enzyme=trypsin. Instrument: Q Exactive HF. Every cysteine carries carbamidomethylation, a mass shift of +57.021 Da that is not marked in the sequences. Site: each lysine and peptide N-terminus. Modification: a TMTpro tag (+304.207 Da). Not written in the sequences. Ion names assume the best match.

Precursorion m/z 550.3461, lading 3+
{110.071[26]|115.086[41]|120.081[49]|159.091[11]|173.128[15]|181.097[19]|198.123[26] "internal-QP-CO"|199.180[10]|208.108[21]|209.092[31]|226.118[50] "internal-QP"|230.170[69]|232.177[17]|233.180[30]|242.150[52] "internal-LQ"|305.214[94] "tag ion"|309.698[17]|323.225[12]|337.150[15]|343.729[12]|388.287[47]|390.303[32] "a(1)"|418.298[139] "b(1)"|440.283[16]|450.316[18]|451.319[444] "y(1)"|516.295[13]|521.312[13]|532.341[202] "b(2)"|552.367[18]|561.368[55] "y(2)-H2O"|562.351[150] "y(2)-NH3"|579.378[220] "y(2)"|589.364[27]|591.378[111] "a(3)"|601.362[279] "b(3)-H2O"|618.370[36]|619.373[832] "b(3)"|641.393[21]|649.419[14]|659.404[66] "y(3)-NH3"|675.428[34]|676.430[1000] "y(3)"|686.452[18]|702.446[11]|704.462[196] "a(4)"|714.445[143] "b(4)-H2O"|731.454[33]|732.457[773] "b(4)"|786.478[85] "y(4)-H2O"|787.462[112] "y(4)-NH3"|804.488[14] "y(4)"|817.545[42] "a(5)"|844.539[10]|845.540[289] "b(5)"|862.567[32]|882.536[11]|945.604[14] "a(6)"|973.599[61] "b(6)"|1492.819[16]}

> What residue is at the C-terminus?
Lysine (K).

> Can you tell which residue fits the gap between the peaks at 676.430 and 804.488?
A residue mass of 128.059, that of glutamine (Q), matches the observed gap of 128.058.

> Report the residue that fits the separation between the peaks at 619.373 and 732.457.
With a residue mass of 113.084, leucine or isoleucine (L/I) matches the gap of 113.084.

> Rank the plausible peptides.
#1 LNSLLQPQK (0.99)

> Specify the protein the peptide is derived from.
Autophagy related 2B (Atg2b, F1MAF8), residues 691 to 699.

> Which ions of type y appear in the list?
y1, y2, y3 and y4.

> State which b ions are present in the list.
b1, b2, b3, b4, b5 and b6.

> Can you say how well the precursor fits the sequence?
By calculation the m/z is 550.3462, which means an error of -0.3 ppm.